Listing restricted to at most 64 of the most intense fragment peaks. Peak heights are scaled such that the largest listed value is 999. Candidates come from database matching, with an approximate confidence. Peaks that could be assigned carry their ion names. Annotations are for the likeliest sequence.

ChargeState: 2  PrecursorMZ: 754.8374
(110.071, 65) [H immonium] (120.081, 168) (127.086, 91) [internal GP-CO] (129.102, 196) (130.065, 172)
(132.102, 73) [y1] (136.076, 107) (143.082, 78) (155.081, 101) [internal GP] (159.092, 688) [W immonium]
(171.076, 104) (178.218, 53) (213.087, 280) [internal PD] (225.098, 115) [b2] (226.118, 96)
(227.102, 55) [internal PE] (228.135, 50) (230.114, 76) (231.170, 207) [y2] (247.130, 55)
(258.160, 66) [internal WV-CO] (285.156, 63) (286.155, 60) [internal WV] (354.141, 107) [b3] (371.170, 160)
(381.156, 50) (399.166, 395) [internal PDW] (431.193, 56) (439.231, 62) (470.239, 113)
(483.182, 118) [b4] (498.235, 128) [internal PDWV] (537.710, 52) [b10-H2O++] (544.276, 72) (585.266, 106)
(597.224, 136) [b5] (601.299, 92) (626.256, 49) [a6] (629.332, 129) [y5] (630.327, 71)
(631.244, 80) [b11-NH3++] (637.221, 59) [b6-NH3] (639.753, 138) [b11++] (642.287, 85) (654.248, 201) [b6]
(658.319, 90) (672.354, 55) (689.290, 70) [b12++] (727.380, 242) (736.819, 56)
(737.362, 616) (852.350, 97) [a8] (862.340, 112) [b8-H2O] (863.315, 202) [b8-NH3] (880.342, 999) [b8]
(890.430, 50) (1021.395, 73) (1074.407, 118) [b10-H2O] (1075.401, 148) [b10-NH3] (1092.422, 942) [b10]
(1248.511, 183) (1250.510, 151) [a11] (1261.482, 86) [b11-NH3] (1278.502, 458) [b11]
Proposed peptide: SHEENGPEPDWVL (99%)
Modifications: none | Precursor mass error: +1.5 ppm | Explained intensity: 66% | Bonds covered: 9 of 12 | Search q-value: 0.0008 | Species: Homo sapiens | Precursor neutral mass: 1507.660 Da | Order taken from the database: S1-H2, P7-E8, P9-D10

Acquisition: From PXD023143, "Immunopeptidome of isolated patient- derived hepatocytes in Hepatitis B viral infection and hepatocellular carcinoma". The sample was taken from Homo sapiens. Recorded for this sample: extract: HLA-I bound peptides (immunoprecipitation). The samples were not digested with a protease. Mass spectrometer Orbitrap Fusion Lumos, fragmentation HCD.